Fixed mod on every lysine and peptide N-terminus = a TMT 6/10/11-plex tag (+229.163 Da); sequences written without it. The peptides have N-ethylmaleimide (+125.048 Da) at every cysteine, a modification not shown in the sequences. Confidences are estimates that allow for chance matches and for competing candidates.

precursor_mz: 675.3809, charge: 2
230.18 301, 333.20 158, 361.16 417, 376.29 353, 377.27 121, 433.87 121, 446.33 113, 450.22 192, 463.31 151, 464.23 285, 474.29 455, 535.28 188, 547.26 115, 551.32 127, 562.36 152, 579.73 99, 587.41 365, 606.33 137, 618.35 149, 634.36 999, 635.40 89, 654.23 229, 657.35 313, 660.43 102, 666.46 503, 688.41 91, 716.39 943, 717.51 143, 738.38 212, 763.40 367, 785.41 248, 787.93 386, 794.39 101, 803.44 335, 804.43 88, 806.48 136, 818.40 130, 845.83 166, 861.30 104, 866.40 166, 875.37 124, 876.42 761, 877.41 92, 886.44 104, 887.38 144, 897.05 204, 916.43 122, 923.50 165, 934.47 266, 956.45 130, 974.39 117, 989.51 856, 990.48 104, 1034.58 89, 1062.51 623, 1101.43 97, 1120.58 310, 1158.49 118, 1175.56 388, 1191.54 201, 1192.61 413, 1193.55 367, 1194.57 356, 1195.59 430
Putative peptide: MLLESMQIR (99%)
PTMs: only the fixed ones
Chemical formula: C55[13C]4H105N14[15N]O16S2
Precursor mass error: +4.6 ppm
Share of listed intensity explained: 54%
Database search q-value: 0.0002
From protein: Unconventional myosin-XIX (Myo19, Q5SV80)
Position in protein: 344-352
Precursor neutral mass: 1348.747 Da
Stretches of unproven order: none
Identified fragments:
| m/z | ion |
|---|---|
| 547.26 | y(4) |
| 634.36 | y(5) |
| 763.40 | y(6) |
| 876.42 | y(7) |
| 989.51 | y(8) |
| 361.16 | b(1) |
| 474.29 | b(2) |
| 587.41 | b(3) |
| 716.39 | b(4) |
| 803.44 | b(5) |
| 934.47 | b(6) |
| 1062.51 | b(7) |
| 1175.56 | b(8) |
| 785.41 | b(5)-H2O |
| 916.43 | b(6)-H2O |
| 1158.49 | b(8)-NH3 |
| 333.20 | a(1) |
| 446.33 | a(2) |
| 688.41 | a(4) |
| 1034.58 | a(7) |
| 666.46 | precursor-H2O^2 |
| 635.40 | y(5) M+1 |
| 717.51 | b(4) M+1 |
| 804.43 | b(5) M+1 |
| 877.41 | y(7) M+1 |
| 990.48 | y(8) M+1 |

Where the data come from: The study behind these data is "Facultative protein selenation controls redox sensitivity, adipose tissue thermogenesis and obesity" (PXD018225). Sampled organism(s): Mus musculus. Protease used: trypsin. For these measurements the instrument was LTQ Orbitrap Velos and fragmentation was done by CID. Low-resolution MS/MS; allow 0.5 m/z on fragment masses.